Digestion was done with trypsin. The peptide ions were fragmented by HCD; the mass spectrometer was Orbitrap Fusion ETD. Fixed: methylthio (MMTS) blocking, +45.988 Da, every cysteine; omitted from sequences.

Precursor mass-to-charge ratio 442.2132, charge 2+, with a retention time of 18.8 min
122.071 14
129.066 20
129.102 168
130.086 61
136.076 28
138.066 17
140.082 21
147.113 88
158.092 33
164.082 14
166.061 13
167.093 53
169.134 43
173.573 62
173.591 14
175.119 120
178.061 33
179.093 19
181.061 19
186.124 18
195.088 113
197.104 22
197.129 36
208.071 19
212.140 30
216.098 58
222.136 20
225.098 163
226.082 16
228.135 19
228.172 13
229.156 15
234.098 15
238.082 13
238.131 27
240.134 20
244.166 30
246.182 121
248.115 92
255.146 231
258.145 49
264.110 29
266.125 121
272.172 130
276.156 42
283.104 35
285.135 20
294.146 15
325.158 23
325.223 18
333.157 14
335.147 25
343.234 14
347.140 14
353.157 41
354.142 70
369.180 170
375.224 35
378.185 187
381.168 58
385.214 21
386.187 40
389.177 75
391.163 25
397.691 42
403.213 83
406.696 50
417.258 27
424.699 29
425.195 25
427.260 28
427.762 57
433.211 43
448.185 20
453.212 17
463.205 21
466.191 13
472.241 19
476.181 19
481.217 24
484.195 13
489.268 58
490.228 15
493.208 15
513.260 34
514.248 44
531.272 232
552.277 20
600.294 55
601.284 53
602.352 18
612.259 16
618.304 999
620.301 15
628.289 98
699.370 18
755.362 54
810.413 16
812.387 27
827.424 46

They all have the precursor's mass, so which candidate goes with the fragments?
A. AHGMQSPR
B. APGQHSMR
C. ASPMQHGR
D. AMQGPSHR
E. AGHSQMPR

Candidate E. Number of matched b and y ions: 7 for A, 3 for B, 4 for C, 3 for D and 14 for E.

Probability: 0.99
Fragment annotation: y_1 (175.119), y_2 (272.172), y_3 (403.213), y_4 (531.272), y_5 (618.304), y_6 (755.362), y_6^2 (378.185), y_7 (812.387), y_7^2 (406.696), b_2 (129.066), b_3 (266.125), b_4 (353.157), b_5 (481.217), b_6 (612.259), y_1-NH3 (158.092), y_2-NH3 (255.146), y_3-NH3 (386.187), y_4-H2O (513.260), y_4-NH3 (514.248), y_5-H2O (600.294), y_6-H2O^2 (369.180), y_7-H2O^2 (397.691), b_3-H2O (248.115), b_4-H2O (335.147), b_5-H2O (463.205), a_3 (238.131), precursor-H2O^2 (433.211), internal-GH-CO (167.093), internal-GH (195.088), internal-HS-CO (197.104), internal-SQ (216.098), internal-HS (225.098), internal-SQM (347.140), internal-HSQM (484.195)